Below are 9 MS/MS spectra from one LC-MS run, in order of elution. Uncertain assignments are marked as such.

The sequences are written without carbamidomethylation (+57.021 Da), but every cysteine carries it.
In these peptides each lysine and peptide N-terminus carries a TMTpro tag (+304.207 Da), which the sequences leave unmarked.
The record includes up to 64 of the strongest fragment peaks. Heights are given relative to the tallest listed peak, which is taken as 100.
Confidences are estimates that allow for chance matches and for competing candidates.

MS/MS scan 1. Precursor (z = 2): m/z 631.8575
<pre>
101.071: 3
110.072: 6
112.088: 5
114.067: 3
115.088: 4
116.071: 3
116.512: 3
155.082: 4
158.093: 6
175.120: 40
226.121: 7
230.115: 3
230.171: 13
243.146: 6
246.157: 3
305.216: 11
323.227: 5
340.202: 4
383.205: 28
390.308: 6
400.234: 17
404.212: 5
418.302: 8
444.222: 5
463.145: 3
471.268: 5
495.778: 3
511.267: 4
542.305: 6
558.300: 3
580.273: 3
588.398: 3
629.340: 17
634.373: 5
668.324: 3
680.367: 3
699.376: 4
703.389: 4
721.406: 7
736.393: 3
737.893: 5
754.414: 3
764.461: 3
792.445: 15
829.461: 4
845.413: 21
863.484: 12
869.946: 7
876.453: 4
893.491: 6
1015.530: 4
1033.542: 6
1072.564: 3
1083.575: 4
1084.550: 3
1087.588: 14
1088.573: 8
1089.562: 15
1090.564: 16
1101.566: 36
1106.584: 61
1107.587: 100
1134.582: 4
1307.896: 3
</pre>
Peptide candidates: {"ISESAAPGAR": "99%"}
Molecular formula: C47[13C]7H92N14[15N]2O18
Precursor mass error: +4.2 ppm
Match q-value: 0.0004
Measured neutral mass: 1261.700 Da
Fragment assignments:
- y1, 175.120
- y2, 246.157
- y4, 400.234
- y5, 471.268
- y6, 542.305
- y7, 629.340
- y9, 845.413
- b1, 418.302
- b3, 634.373
- b4, 721.406
- b5, 792.445
- b6, 863.484
- y1-NH3, 158.093
- y4-NH3, 383.205
- b4-H2O, 703.389
- a1, 390.308
- APG internal, 226.121
- SAA internal, 230.115
- imm(R-NH3), 112.088
- tag ion, 305.216

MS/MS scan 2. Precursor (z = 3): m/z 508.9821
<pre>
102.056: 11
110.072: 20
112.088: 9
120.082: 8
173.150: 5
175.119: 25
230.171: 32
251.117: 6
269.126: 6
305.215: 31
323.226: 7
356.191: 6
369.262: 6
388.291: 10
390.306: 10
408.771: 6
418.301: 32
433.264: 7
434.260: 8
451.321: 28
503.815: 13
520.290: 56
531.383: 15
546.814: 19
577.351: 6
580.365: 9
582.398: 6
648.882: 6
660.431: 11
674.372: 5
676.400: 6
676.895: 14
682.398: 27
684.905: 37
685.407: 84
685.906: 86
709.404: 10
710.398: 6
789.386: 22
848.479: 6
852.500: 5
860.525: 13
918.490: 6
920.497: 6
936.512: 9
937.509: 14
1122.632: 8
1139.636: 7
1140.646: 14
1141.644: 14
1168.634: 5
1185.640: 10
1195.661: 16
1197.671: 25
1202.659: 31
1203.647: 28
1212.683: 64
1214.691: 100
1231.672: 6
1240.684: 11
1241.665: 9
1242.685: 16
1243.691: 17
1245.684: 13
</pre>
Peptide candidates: {"IIEREEK": "45%", "LLEREEK": "45%"}
The sequence fits with Ile and with Leu.
Measured neutral mass: 1523.924 Da
Fragment assignments for the first candidate:
- y1, 451.321
- y2, 580.365
- y3, 709.404
- y4^2, 433.264
- b1, 418.301
- b2, 531.383
- b3, 660.431
- b4^2, 408.771
- y4-NH3, 848.479
- a1, 390.306
- imm(E), 102.056
- imm(R-NH3), 112.088
- tag ion, 305.215

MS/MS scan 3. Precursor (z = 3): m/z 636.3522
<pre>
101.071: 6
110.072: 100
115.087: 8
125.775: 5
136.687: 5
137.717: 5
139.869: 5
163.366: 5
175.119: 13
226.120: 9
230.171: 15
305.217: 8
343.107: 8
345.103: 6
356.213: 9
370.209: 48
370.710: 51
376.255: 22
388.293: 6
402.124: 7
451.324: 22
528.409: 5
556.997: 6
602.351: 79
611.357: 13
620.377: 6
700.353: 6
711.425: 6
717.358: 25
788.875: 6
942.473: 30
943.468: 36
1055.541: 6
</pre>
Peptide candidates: {"APEHIIPQPTQTDR": "99%"}
Molecular formula: C77[13C]7H136N22[15N]2O26
Precursor mass error: +6.0 ppm
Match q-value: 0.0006
Measured neutral mass: 1906.035 Da
Fragment assignments:
- y1, 175.119
- y6, 717.358
- y8, 942.473
- b1, 376.255
- b3, 602.351
- b4^2, 370.209
- PQ internal, 226.120
- imm(Q), 101.071
- imm(H), 110.072
- tag ion, 305.217

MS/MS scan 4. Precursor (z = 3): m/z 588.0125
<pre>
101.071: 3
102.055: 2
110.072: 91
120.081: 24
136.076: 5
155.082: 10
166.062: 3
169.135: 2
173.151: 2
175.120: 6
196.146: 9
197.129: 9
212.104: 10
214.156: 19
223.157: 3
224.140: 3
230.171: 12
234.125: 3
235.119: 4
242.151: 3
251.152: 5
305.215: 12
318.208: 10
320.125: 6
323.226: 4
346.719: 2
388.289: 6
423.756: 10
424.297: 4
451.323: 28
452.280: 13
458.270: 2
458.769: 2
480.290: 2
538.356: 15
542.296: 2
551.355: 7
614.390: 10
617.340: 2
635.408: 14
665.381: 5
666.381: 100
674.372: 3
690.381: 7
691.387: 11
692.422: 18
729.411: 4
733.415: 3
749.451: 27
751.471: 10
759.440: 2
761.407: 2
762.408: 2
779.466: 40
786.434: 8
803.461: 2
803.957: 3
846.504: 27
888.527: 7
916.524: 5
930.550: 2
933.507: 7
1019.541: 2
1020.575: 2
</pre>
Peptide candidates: {"FVDLHPGGPSK": "99%"}
Molecular formula: C69[13C]14H130N16[15N]4O21
Precursor mass error: +4.9 ppm
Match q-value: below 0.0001
Measured neutral mass: 1761.016 Da
Fragment assignments:
- y1, 451.323
- y2, 538.356
- y3, 635.408
- y3^2, 318.208
- y4^2, 346.719
- y5, 749.451
- y6, 846.504
- y6^2, 423.756
- b1, 452.280
- b2, 551.355
- b3, 666.381
- b4, 779.466
- b5, 916.524
- b5^2, 458.769
- a4, 751.471
- a5, 888.527
- PG internal, 155.082
- PGG internal, 212.104
- LH-CO internal, 223.157
- HP internal, 235.119
- LH internal, 251.152
- imm(H), 110.072
- imm(F), 120.081
- tag ion, 305.215

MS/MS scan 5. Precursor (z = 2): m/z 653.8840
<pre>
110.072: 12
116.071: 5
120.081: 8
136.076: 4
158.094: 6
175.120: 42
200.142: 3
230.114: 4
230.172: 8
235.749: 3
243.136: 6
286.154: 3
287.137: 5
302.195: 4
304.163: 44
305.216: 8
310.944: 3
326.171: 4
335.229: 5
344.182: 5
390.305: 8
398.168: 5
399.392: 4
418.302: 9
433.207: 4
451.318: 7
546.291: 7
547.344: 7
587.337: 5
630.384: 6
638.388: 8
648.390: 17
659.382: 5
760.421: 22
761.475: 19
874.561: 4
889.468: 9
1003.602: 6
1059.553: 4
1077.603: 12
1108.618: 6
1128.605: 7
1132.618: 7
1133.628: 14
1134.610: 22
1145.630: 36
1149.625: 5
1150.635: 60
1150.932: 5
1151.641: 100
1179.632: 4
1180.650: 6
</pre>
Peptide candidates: {"LETLLEER": "99%"}
Molecular formula: C51[13C]7H100N12[15N]2O19
Precursor mass error: +5.3 ppm
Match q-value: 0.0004
Measured neutral mass: 1305.753 Da
Fragment assignments:
- y1, 175.120
- y2, 304.163
- y3, 433.207
- y4, 546.291
- y5, 659.382
- y6, 760.421
- y7, 889.468
- b1, 418.302
- b2, 547.344
- b3, 648.390
- b4, 761.475
- b5, 874.561
- b6, 1003.602
- y1-NH3, 158.094
- y2-H2O, 286.154
- y2-NH3, 287.137
- b3-H2O, 630.384
- a1, 390.305
- ETL-H2O internal, 326.171
- ETL internal, 344.182
- tag ion, 305.216

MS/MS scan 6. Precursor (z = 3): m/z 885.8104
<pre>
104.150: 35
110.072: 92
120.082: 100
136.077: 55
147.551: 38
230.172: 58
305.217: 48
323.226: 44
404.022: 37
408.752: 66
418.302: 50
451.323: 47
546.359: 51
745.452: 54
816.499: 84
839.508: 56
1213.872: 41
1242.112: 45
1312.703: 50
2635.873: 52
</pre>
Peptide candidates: {"IQAQAFSFDQTFQPYQK": "90%"}
Molecular formula: C111[13C]14H185N25[15N]4O34
Precursor mass error: +3.9 ppm
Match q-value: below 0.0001
Measured neutral mass: 2654.409 Da
Fragment assignments:
- y1, 451.323
- y4, 839.508
- b1, 418.302
- b2, 546.359
- b4, 745.452
- b5, 816.499
- b9, 1312.703
- imm(F), 120.082
- imm(Y), 136.077
- tag ion, 305.217

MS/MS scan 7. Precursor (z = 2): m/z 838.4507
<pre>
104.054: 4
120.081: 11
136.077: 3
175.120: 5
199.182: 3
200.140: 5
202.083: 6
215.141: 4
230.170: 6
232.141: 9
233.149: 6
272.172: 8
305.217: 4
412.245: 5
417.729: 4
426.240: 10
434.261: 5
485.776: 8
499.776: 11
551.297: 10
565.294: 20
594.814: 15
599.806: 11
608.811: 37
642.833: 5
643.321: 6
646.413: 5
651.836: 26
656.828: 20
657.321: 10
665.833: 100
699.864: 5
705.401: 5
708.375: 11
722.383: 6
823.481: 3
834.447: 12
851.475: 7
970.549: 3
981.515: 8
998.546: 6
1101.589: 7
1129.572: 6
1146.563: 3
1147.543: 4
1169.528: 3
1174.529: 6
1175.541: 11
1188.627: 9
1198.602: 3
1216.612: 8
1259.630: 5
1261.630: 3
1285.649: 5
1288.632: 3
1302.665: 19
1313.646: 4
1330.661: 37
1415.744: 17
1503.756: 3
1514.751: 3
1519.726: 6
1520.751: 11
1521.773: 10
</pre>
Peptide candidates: {"RFNEFMSNILT": "95%"}
Molecular formula: C69[13C]7H119N17[15N]2O21S
Precursor mass error: +8.6 ppm
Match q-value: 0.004
Measured neutral mass: 1674.887 Da
Fragment assignments:
- y2, 233.149
- b4, 851.475
- b5, 998.546
- b5^2, 499.776
- b6, 1129.572
- b6^2, 565.294
- b7, 1216.612
- b7^2, 608.811
- b8, 1330.661
- b8^2, 665.833
- b9^2, 722.383
- y2-H2O, 215.141
- b3-NH3, 705.401
- b4-NH3, 834.447
- b5-NH3, 981.515
- b7-H2O, 1198.602
- b7-H2O^2, 599.806
- b8-NH3, 1313.646
- b8-H2O^2, 656.828
- b8-NH3^2, 657.321
- a4, 823.481
- a5, 970.549
- a6, 1101.589
- a7, 1188.627
- a8, 1302.665
- SN internal, 202.083
- imm(M), 104.054
- imm(F), 120.081
- tag ion, 305.217

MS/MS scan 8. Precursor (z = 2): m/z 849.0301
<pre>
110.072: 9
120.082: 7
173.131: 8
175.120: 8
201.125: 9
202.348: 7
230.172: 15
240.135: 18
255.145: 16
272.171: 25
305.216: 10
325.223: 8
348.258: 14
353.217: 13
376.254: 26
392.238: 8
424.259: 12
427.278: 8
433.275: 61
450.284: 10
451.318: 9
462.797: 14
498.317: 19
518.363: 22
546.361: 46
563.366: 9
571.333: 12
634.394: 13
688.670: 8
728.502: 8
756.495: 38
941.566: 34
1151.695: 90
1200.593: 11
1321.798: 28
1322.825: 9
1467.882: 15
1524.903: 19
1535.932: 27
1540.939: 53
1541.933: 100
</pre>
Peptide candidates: {"AGLPLPAALAFVPR": "90%"}
Molecular formula: C75[13C]7H134N18[15N]2O18
Precursor mass error: +5.7 ppm
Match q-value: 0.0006
Measured neutral mass: 1696.046 Da
Fragment assignments:
- y1, 175.120
- y2, 272.171
- y9, 941.566
- y11, 1151.695
- y13, 1321.798
- b1, 376.254
- b2, 433.275
- b3, 546.361
- b5, 756.495
- y2-NH3, 255.145
- a1, 348.258
- a3, 518.363
- a5, 728.502
- PAA internal, 240.135
- LPAA internal, 353.217
- PAALA internal, 424.259
- imm(F), 120.082
- tag ion, 305.216

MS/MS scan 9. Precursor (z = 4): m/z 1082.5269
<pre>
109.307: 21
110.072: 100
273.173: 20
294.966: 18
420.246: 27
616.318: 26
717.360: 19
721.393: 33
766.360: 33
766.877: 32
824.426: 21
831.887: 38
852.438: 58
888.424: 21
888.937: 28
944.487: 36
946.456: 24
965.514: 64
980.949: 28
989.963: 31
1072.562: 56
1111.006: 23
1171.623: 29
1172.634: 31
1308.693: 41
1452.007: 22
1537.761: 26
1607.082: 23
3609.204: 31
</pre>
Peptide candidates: {"DLGMMIHEQGDMIDSIEANVESAEVHVQQANQQLSR": "90%"}
Molecular formula: C173[13C]7H293N51[15N]2O64S3
Precursor mass error: +3.4 ppm
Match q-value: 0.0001
Measured neutral mass: 4326.078 Da
Fragment assignments:
- y8, 944.487
- y9, 1072.562
- y10, 1171.623
- y11, 1308.693
- b1, 420.246
- b4, 721.393
- b5, 852.438
- b6, 965.514
- b8^2, 616.318
- b11^2, 766.360
- b12^2, 831.887
- b13^2, 888.424
- b15-NH3^2, 980.949
- imm(H), 110.072
- y10+i, 1172.634

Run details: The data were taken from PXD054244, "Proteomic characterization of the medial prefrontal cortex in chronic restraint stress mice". The sample derives from Mus musculus. Experimental condition: material: medial prefrontal cortex. The peptides result from digestion with trypsin. Instrument | Orbitrap Fusion Lumos.